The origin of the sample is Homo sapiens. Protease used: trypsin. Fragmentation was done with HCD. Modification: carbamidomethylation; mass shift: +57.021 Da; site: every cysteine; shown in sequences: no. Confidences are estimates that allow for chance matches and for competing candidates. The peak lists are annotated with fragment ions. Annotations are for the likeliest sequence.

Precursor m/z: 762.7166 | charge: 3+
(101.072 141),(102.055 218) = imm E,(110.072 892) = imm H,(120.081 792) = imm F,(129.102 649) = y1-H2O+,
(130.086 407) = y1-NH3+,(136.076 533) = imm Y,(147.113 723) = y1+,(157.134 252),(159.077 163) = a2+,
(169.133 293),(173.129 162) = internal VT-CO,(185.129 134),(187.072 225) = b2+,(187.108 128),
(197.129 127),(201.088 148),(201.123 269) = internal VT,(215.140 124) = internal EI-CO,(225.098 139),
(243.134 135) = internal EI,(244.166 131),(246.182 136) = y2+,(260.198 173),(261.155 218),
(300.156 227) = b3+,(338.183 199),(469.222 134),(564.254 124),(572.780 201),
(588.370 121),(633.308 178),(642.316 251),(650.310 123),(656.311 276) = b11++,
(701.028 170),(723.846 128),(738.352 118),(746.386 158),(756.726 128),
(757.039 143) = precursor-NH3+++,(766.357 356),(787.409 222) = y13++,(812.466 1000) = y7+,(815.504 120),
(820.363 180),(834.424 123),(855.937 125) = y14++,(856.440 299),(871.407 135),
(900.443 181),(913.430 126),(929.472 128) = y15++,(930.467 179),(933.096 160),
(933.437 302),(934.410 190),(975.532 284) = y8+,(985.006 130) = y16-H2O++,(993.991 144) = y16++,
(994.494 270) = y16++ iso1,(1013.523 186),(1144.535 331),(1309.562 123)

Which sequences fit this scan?
1) GEIEFHNVTFHYPSRPEVK (very high)

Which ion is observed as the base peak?
Peak m/z 812.466 -> y7+: the last 7 residues (PSRPEVK), charge 1+.